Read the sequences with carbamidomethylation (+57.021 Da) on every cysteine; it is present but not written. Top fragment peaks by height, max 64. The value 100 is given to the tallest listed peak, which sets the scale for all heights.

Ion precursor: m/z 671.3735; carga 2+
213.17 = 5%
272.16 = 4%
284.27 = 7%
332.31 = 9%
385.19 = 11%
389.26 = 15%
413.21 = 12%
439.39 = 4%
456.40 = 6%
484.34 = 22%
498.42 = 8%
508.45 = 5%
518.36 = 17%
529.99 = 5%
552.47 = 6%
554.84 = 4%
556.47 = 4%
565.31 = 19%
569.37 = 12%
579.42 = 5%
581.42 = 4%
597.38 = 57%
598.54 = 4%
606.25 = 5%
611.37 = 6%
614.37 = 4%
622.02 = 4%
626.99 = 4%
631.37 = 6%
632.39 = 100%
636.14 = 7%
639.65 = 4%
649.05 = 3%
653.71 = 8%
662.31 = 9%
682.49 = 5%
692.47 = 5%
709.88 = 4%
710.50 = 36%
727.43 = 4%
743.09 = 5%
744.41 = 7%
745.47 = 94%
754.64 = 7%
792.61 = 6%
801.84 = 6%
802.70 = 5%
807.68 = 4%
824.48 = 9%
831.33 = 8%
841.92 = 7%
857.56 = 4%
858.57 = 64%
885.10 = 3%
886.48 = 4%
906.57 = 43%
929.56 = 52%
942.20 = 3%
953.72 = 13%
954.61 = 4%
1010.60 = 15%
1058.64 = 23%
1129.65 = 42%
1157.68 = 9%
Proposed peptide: VLAEALINEGFR[Label:13C(6)15N(4)]
Estimated probability: 99%
Chemical formula: C54[13C]6H98N12[15N]4O18
Share of listed intensity explained: 77%
Bond coverage: 11 of 11
Organism: Staphylococcus aureus
Annotated peaks:
213.17  b2
284.27  b3
332.31  y2
385.19  a4
389.26  y3
413.21  b4
484.34  b5
518.36  y4
529.99  y9^2
565.31  y10^2
569.37  a6
579.42  b6-H2O
597.38  b6
598.54  b6 13C
614.37  y5-H2O
622.02  y11^2
632.39  y5
662.31  p-H2O^2
682.49  a7
692.47  b7-H2O
710.50  b7
727.43  y6-H2O
745.47  y6
824.48  b8
858.57  y7
929.56  y8
953.72  b9
954.61  b9 13C
1010.60  b10
1058.64  y9
1129.65  y10
1157.68  b11

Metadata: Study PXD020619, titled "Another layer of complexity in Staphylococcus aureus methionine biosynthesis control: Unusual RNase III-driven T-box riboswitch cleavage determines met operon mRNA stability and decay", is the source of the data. Sample: Staphylococcus aureus subsp. aureus str. Newman. Digest: trypsin. Frag. method: CID. MS2 resolution: low (0.5 m/z tolerance).